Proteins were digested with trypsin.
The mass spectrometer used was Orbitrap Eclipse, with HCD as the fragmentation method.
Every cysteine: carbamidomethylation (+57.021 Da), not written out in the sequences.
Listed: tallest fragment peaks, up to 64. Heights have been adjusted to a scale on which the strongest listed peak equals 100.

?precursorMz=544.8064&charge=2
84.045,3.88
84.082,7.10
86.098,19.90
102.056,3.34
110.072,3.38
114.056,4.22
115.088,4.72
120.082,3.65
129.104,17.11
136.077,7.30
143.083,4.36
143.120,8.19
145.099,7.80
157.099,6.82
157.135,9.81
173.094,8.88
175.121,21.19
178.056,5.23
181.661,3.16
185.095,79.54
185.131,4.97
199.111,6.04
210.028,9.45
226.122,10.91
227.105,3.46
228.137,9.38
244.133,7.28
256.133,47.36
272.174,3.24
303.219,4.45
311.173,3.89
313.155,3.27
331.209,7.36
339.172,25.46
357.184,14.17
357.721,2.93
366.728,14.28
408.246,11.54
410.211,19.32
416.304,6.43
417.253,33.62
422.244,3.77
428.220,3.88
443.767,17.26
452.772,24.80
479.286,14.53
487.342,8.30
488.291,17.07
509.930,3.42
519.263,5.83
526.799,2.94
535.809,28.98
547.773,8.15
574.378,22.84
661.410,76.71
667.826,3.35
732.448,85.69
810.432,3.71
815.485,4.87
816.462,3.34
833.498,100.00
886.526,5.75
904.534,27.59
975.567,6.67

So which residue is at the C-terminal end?
Arginine (R).

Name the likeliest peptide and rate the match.
(ac)-AAATASSALKR
Assignment confidence: 99%
Also possible: none in contention

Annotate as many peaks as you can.
* 84.082 = imm(K-NH3)
* 86.098 = imm(L/I)
* 114.056 = b1
* 115.088 = internal AA-CO
* 143.083 = internal AA
* 145.099 = internal AT-CO
* 157.099 = a2
* 157.135 = internal AL-CO
* 173.094 = internal AT
* 175.121 = y1
* 185.095 = b2
* 185.131 = internal AL
* 226.122 = internal AAT-H2O
* 228.137 = a3
* 244.133 = internal AAT
* 256.133 = b3
* 303.219 = y2
* 331.209 = y6²⁺
* 339.172 = b4-H2O
* 357.184 = b4
* 357.721 = y7-H2O²⁺
* 366.728 = y7²⁺
* 408.246 = y8-H2O²⁺
* 410.211 = b5-H2O
* 416.304 = y3
* 417.253 = y8²⁺
* 428.220 = b5
* 443.767 = y9-H2O²⁺
* 452.772 = y9²⁺
* 479.286 = y10-H2O²⁺
* 487.342 = y4
* 488.291 = y10²⁺
* 535.809 = parent-H2O²⁺
* 574.378 = y5
* 661.410 = y6
* 732.448 = y7
* 815.485 = y8-H2O
* 816.462 = y8-NH3
* 833.498 = y8
* 886.526 = y9-H2O
* 904.534 = y9
* 975.567 = y10

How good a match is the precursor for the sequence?
Theoretical m/z 544.8066; mass error -0.3 ppm.

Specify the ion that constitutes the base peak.
The peak at m/z 833.498 is y8: the last 8 residues (TASSALKR), charge 1+.